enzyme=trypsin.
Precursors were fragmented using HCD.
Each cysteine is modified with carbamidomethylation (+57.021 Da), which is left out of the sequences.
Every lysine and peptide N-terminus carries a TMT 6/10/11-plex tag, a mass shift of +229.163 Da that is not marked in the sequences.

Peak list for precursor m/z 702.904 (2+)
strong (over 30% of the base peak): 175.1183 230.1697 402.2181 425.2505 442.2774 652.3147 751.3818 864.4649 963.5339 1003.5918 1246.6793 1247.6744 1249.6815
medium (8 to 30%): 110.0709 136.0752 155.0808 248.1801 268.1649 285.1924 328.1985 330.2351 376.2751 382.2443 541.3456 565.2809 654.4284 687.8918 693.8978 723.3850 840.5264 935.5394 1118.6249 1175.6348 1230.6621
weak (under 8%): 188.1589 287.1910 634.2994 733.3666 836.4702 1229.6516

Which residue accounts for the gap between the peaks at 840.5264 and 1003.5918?
The interval measures 163.0654 and matches tyrosine (Y), residue mass 163.0633.

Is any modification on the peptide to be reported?
None to report.

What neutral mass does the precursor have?
Mass (neutral) 1403.793 Da, computed as (m/z − 1.00728) × 2.

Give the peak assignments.
175.1183 y1, 442.2774 y4, 541.3456 y5, 654.4284 y6, 840.5264 y8, 1003.5918 y9, 1118.6249 y10, 287.1910 b1, 402.2181 b2, 565.2809 b3, 652.3147 b4, 751.3818 b5, 864.4649 b6, 963.5339 b7, 328.1985 y3-NH3, 425.2505 y4-NH3, 634.2994 b4-H2O, 733.3666 b5-H2O, 723.3850 a5, 836.4702 a6, 935.5394 a7, 693.8978 precursor-H2O++, 155.0808 internal PG, 268.1649 internal PGL, 136.0752 immonium Y, 230.1697 whole tag

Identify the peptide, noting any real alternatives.
GDYSVLVPGLR
Reliability: confident
Runners-up: nothing close

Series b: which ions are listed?
b1, b2, b3, b4, b5, b6 and b7.

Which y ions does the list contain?
y1, y4, y5, y6, y8, y9 and y10.

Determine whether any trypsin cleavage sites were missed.
No, none.